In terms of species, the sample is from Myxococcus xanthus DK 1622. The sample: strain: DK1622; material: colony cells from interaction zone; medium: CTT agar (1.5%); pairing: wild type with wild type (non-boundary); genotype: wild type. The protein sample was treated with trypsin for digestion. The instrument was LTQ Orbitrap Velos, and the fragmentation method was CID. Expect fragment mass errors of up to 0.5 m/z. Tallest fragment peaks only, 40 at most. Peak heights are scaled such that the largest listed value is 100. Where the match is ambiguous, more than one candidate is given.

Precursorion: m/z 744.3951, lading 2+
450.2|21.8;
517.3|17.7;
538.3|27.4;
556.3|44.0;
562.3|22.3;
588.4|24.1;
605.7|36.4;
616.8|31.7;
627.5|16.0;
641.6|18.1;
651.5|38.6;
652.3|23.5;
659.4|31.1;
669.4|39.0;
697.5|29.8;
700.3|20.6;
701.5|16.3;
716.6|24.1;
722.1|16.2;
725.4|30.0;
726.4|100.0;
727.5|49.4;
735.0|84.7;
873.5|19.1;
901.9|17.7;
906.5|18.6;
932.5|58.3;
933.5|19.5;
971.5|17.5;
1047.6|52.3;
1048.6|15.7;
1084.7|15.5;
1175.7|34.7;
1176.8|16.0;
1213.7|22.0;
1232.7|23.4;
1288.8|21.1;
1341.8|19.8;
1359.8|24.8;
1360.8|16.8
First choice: KALQDC[+57.0215]LAALEGAK
Estimated confidence: 0.99
Other possibilities: n/a
Modifications: carbamidomethylation on C6
Precursor error: -3.8 ppm
Backbone bonds with an ion: 12 of 13
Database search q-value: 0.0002
Protein's organism: Myxococcus xanthus
Peak identities:
517.3 → y5
538.3 → b5-H2O
556.3 → b5
588.4 → y6
659.4 → y7
716.6 → b6
735.0 → precursor-H2O++
932.5 → y9
933.5 → y9 M+1
971.5 → b9
1047.6 → y10
1048.6 → y10 M+1
1084.7 → b10
1175.7 → y11
1176.8 → y11 M+1
1213.7 → b11
1288.8 → y12
1341.8 → b13
1359.8 → y13
1360.8 → y13 M+1